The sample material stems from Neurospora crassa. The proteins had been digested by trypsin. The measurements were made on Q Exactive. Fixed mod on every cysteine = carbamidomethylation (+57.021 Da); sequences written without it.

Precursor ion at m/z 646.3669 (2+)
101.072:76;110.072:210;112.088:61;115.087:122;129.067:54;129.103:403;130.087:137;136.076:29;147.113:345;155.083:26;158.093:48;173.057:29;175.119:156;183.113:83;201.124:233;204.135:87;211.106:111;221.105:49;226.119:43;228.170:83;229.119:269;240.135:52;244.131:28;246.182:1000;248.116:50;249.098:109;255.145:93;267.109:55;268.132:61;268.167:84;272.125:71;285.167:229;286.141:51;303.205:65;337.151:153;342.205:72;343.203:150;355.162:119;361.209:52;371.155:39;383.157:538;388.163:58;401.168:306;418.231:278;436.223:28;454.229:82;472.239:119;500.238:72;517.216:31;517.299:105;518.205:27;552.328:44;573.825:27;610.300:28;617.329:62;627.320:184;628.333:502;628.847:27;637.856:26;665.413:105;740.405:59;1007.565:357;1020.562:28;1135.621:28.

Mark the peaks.
mz,ion
175.12,y1
627.32,y6
740.41,y7
1007.57,y10
129.07,b2
285.17,b3
552.33,b6
665.41,b7
1020.56,b11
158.09,y1-NH3
255.15,y2-NH3
610.30,y6-NH3
573.83,y11-NH3^2
101.07,a2
637.86,prec-NH3^2
112.09,Imm-R-NH3

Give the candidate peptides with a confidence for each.
- GARPGLLPNSGPR, 99%

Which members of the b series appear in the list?
b2, b3, b6, b7 and b11.

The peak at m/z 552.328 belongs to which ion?
m/z 552.328 is identified as b6, representing the first 6 residues (GARPGL), charge 1+.

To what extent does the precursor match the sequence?
Computed m/z 646.3651, giving +2.8 ppm error.